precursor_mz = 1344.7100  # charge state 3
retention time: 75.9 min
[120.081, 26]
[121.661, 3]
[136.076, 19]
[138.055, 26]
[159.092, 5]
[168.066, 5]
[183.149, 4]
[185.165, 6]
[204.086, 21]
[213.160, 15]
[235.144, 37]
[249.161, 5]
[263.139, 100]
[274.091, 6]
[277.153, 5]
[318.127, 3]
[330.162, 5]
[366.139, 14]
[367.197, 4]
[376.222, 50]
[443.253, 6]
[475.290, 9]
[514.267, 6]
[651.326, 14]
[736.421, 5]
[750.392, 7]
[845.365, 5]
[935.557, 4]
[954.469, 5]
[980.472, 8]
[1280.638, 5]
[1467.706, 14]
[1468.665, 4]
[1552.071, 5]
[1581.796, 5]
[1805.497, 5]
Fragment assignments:
m/z 367.197: y3 +YGK
m/z 514.267: y4 +F
m/z 651.326: y5 +H
m/z 750.392: y6 +V
m/z 980.472: y8 +TE
m/z 1467.706: y13
m/z 263.139: b2 +VY
m/z 376.222: b3 +I
m/z 475.290: b4 +V
m/z 235.144: a2
m/z 185.165: internal IV-CO
m/z 213.160: internal IV
m/z 249.161: internal YI-CO
m/z 277.153: internal YI
m/z 443.253: internal ELVT
m/z 120.081: Imm-F
m/z 136.076: Imm-Y
Peptide: VYIVLDNSGFELVTDLILADFLLSSELATEVHFYGK as its M+1 isotope
Reliability: probable
Also possible: none found
PTMs: none
Molecular formula: C189H288N40O57
Matched intensity: 71%
Protein: Damage-control phosphatase ARMT1 (ARMT1, Q9H993)
Organism: Homo sapiens
Measured neutral mass: 4031.108 Da (M+1 peak)

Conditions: The sample derives from Homo sapiens. Sample conditions: material: ejaculated spermatozoa. For digestion, trypsin was used. Fragment ions were generated by HCD.